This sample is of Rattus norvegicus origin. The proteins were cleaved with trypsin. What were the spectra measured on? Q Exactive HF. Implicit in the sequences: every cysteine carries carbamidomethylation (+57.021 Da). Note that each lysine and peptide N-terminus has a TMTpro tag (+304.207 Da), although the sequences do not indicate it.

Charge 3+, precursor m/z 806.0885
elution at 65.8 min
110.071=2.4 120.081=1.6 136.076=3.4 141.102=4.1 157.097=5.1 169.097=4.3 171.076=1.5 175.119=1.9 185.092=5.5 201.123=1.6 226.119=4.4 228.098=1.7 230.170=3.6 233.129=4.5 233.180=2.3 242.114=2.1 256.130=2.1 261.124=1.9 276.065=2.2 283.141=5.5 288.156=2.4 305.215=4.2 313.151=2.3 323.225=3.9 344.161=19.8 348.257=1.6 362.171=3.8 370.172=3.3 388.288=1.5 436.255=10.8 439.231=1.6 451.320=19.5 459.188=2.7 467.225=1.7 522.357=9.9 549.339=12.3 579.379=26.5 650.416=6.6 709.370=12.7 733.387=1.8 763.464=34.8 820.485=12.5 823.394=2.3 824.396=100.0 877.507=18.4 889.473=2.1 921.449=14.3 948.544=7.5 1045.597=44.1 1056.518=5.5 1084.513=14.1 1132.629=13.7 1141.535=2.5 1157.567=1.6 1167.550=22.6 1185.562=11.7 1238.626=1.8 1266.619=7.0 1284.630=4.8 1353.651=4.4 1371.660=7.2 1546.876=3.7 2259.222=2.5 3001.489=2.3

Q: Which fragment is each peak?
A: 451.32 [y1 +K]; 522.36 [y2 +A]; 579.38 [y3 +G]; 650.42 [y4 +A]; 763.46 [y5 +P[Oxidation]]; 820.49 [y6 +G]; 877.51 [y7 +G]; 948.54 [y8 +A]; 1045.60 [y9 +P]; 1132.63 [y10 +S]; 436.26 [b1 +M]; 549.34 [b2 +I]; 709.37 [b3 +C]; 824.40 [b4 +D]; 921.45 [b5 +P]; 1084.51 [b6 +Y]; 1185.56 [b7 +T]; 1284.63 [b8 +V]; 1371.66 [b9 +S]; 1167.55 [b7-H2O]; 1266.62 [b8-H2O]; 1353.65 [b9-H2O]; 1056.52 [a6]; 1157.57 [a7]; 141.10 [int. PA-CO]; 157.10 [int. SP-CO]; 169.10 [int. PA]; 171.08 [int. GP[Oxidation]]; 185.09 [int. SP]; 201.12 [int. TV]; 226.12 [int. PAG]; 228.10 [int. GGP[Oxidation]]; 233.13 [int. PY-CO]; 242.11 [int. GP[Oxidation]A]; 256.13 [int. SPA]; 261.12 [int. PY]; 276.07 [int. CD]; 283.14 [int. PAGG]; 288.16 [int. TVS]; 313.15 [int. SPAG]; 344.16 [int. PYT-H2O]; 362.17 [int. PYT]; 467.23 [int. PAGGP[Oxidation]A]; 136.08 [Y immonium]; 305.22 [whole tag]

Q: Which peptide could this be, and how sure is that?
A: MICDPYTVSPAGGP[Oxidation]AGAK
Confidence: 0.90

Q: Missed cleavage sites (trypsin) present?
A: Zero.